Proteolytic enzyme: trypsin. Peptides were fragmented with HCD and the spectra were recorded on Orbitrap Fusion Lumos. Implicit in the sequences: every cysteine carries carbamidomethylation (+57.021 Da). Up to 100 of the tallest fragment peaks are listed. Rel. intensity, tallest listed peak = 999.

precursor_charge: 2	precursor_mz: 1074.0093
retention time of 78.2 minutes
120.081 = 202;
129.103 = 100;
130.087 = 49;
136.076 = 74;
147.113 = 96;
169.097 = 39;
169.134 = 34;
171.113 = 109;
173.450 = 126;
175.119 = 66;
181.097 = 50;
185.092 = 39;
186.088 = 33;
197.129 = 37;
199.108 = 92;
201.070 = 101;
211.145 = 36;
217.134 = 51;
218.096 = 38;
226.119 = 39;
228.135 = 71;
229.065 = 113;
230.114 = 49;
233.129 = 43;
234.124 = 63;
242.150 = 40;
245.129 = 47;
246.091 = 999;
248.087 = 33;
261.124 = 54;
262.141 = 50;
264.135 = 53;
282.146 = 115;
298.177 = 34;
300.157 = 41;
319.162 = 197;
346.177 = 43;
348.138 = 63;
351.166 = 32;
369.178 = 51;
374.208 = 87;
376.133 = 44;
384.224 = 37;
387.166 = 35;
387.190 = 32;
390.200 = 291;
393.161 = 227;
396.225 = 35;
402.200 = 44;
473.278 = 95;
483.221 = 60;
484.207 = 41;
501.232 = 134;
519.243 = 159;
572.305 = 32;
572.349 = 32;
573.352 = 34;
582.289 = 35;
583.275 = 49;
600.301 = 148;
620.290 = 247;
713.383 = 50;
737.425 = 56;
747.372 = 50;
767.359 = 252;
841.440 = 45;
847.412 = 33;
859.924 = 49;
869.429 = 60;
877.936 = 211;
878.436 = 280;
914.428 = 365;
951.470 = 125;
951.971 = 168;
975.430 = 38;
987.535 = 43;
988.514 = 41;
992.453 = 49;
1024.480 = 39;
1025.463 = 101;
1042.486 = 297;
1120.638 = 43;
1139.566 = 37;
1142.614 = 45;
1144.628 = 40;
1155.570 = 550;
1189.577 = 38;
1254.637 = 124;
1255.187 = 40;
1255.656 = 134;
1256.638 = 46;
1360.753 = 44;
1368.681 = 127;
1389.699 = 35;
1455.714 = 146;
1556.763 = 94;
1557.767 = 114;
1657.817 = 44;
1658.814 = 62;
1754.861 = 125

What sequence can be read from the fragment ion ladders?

At charge 2+, a precursor m/z of 1074.0093 gives a neutral mass of 2146.004 Da.

We read the y series from the C-terminus, starting from water plus a proton (19.018):
y1 147.113: +128.095 = K
y2 262.141: +115.028 = D
y3 319.162: +57.021 = G
y4 390.200: +71.038 = A
y5 519.243: +129.043 = E
y6 620.290: +101.047 = T
y7 767.359: +147.069 = F
y8 914.428: +147.069 = F
y9 1042.486: +128.058 = Q
y10 1155.570: +113.084 = L/I
y11 1254.637: +99.067 = V
y12 1368.681: +114.044 = N
y13 1455.714: +87.033 = S
y14 1556.763: +101.049 = T
y15 1657.817: +101.054 = T
y16 1754.861: +97.044 = P
From the final y ion to the full peptide (MH+): 392.15 = a stretch that the mass alone does not identify

b series from the N-terminal end, starting value H+ (1.007):
b2 246.091: +245.084 = a gap that fits M + N (order open)
b3 393.161: +147.070 = F
b(n) 992.453: +599.292 = a stretch that the mass alone does not identify

That gives (245.084 Da)FPTTSNVLQFFTEAGDK; these steps do not settle the rest. Leu and Ile weigh the same, so both are written L.

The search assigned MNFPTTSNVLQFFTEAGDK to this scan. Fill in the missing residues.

245.084: MN, 245.083 by calculation
Peptide mass: 2146.004 Da (calculated).

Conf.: near certain
Explained peaks: 120.081 imm. F | 129.103 y1-H2O+ | 130.087 y1-NH3+ | 147.113 y1+ | 171.113 PT-CO internal | 181.097 PT-H2O internal | 199.108 PT internal | 217.134 FP-CO internal | 218.096 a2+ | 229.065 b2-NH3+ | 242.150 LQ internal | 245.129 FP internal | 246.091 b2+ | 262.141 y2+ | 282.146 PTT-H2O internal | 300.157 PTT internal | 319.162 y3+ | 346.177 FPT internal | 376.133 b3-NH3+ | 387.190 PTTS internal | 390.200 y4+ | 393.161 b3+ | 402.200 TSNV internal | 501.232 y5-H2O+ | 519.243 y5+ | 600.301 PTTSNV internal | 620.290 y6+ | 767.359 y7+ | 869.429 y16-NH3++ | 877.936 y16++ | 878.436 y16++ isotope | 914.428 y8+ | 951.470 y17++ | 951.971 y17++ isotope | 975.430 b9-NH3+ | 992.453 b9+ | 1024.480 y9-H2O+ | 1025.463 y9-NH3+ | 1042.486 y9+ | 1155.570 y10+ | 1254.637 y11+ | 1368.681 y12+ | 1455.714 y13+ | 1556.763 y14+ | 1557.767 y14+ isotope | 1657.817 y15+ | 1658.814 y15+ isotope | 1754.861 y16+